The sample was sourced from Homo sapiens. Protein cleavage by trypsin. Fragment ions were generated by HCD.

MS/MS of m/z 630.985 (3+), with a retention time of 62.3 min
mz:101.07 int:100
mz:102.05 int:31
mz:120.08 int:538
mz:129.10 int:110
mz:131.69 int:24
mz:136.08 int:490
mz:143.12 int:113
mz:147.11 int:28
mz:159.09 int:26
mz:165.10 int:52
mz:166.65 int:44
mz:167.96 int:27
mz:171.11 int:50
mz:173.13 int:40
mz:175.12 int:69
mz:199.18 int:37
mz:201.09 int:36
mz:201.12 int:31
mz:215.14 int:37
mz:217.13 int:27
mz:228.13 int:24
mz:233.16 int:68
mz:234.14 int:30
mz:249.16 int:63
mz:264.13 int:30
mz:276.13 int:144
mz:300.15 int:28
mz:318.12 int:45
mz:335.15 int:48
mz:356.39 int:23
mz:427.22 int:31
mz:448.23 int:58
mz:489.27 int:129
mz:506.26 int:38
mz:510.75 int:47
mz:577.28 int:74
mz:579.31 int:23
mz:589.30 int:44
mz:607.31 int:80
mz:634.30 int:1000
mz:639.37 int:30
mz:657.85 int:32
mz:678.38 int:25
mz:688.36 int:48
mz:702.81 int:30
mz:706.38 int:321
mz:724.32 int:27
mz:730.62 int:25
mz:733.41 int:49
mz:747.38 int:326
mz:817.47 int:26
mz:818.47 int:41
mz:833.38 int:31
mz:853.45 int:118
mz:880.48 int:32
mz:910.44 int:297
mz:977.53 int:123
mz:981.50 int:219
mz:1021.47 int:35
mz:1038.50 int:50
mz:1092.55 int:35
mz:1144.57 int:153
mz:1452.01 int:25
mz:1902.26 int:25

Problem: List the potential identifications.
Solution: KYDVTVFQYIGELC[+57.0215]R - near certain, 99%

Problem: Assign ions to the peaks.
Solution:
634.30 y(5)
120.08 imm F
136.08 imm Y
747.38 y(6)
706.38 b(6)
910.44 y(7)
981.50 b(8)
1144.57 b(9)
276.13 int(FQ)
853.45 b(7)
143.12 int(IG-CO)
101.07 imm Q
607.31 b(5)
577.28 y(4)
175.12 y(1)
448.23 y(3)
1038.50 y(8)
171.11 int(IG)
688.36 b(6)-H2O
335.15 y(2)
510.75 y(8)-H2O++
318.12 y(2)-NH3
589.30 b(5)-H2O
173.13 int(VT-CO)
506.26 b(4)
1021.47 y(8)-NH3
201.12 int(VT)
427.22 b(7)++
102.05 imm E
300.15 int(IGE)
678.38 a(6)
579.31 a(5)

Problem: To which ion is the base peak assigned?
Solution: The peak at m/z 634.30 comes from y(5), that is, the last 5 residues (GELCR), charge 1+.

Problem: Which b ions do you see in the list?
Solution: b4, b5, b6, b7, b8 and b9.

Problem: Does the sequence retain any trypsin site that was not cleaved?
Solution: The enzyme failed to cut after K1, giving a count of 1.